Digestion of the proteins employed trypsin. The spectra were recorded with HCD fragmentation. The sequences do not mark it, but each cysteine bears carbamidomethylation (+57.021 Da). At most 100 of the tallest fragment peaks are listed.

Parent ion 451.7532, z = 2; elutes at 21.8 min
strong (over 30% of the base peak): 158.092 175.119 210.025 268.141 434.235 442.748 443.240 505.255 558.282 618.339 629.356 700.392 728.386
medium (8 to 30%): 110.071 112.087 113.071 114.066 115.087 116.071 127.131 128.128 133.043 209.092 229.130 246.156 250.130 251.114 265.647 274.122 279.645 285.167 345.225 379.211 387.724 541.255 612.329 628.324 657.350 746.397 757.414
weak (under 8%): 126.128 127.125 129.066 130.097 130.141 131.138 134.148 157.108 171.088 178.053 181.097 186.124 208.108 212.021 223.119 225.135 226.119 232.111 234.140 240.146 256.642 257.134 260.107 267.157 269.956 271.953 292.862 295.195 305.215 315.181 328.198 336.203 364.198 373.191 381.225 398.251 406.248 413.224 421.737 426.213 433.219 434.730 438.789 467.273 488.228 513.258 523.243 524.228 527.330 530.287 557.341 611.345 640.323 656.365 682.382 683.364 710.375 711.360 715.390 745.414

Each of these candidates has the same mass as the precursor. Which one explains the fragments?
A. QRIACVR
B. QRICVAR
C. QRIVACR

Answer: B

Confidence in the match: 99%
Interpreted peaks: 175.119 -> y_1; 246.156 -> y_2; 345.225 -> y_3; 505.255 -> y_4; 618.339 -> y_5; 387.724 -> y_6++; 285.167 -> b_2; 398.251 -> b_3; 558.282 -> b_4; 279.645 -> b_4++; 657.350 -> b_5; 728.386 -> b_6; 157.108 -> y_1-H2O; 158.092 -> y_1-NH3; 229.130 -> y_2-NH3; 328.198 -> y_3-NH3; 488.228 -> y_4-NH3; 757.414 -> y_6-NH3; 379.211 -> y_6-NH3++; 267.157 -> b_2-H2O; 268.141 -> b_2-NH3; 381.225 -> b_3-NH3; 541.255 -> b_4-NH3; 640.323 -> b_5-NH3; 710.375 -> b_6-H2O; 711.360 -> b_6-NH3; 530.287 -> a_4; 629.356 -> a_5; 700.392 -> a_6; 442.748 -> parent-H2O++; 443.240 -> parent-NH3++; 232.111 -> internal CV-CO; 260.107 -> internal CV; 274.122 -> internal IC; 373.191 -> internal ICV; 112.087 -> immonium R-NH3; 133.043 -> immonium C(cam)